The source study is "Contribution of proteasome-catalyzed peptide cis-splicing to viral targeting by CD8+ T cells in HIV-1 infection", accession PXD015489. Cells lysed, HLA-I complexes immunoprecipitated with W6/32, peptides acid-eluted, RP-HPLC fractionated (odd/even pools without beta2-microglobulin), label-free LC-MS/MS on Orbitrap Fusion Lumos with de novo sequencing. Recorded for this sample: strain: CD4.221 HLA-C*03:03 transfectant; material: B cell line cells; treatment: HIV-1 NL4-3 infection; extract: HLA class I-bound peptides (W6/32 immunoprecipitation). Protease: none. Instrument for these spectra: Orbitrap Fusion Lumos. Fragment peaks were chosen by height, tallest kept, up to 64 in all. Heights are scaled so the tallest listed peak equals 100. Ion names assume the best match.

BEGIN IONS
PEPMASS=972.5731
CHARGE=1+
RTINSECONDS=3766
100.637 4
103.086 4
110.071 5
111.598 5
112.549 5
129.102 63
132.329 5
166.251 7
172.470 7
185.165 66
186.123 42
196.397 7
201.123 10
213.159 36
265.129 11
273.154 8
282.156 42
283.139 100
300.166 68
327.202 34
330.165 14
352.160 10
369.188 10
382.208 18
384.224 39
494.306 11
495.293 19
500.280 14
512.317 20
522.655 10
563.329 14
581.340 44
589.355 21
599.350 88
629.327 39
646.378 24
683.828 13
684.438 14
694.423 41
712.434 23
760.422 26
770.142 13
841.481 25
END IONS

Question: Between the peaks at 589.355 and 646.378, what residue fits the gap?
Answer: The residue matching the gap of 57.023 is glycine (G), residue mass 57.021.

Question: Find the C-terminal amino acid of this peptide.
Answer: That is leucine or isoleucine (L/I).

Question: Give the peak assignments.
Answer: y5 = 589.36, y6 = 646.38, y7 = 760.42, b2 = 213.16, b3 = 327.20, b4 = 384.22, b5 = 512.32, b6 = 599.35, b7 = 712.43, b8 = 841.48, b5-H2O = 494.31, b5-NH3 = 495.29, b6-H2O = 581.34, b7-H2O = 694.42, a2 = 185.17, a7 = 684.44, internal-GK = 186.12, internal-SL = 201.12, internal-GKS = 273.15, internal-NGK = 300.17, internal-SLE = 330.17

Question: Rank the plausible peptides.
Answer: LVNGKSLEL
Reliability: 99%